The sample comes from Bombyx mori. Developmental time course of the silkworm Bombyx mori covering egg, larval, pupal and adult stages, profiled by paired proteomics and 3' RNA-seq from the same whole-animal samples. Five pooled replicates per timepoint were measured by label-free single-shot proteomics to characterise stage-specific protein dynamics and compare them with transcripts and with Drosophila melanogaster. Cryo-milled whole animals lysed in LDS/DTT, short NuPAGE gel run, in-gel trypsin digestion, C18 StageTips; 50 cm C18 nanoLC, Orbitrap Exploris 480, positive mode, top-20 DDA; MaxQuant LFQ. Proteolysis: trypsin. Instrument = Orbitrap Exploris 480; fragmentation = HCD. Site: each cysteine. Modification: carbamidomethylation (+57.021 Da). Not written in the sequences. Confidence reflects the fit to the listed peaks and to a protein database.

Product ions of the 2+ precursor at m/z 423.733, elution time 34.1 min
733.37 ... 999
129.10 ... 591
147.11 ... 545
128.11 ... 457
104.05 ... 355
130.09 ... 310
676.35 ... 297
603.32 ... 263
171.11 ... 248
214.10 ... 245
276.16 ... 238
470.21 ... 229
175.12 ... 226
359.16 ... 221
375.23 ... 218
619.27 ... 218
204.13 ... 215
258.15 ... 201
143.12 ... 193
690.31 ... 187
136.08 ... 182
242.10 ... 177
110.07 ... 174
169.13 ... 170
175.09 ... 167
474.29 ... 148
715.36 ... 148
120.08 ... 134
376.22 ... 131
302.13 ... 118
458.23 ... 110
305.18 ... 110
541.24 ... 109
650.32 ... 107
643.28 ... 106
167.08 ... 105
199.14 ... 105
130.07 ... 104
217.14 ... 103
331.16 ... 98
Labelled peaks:
- y1 +K, 147.11
- y2 +E, 276.16
- y3 +V, 375.23
- y4 +V, 474.29
- y6 +SD, 676.35
- y7 +G, 733.37
- b2 +LG, 171.11
- b3 +S, 258.15
- y1-H2O, 129.10
- y1-NH3, 130.09
- y7-H2O, 715.36
- a2, 143.12
- internal SDV, 302.13
- internal GSDV, 359.16
Potential peptides:
* LGSDVVEK: 0.99
Modified residues: none
Calculated mass: 845.4494 Da
Explained intensity: 49%
Cleavages seen: 7 of 7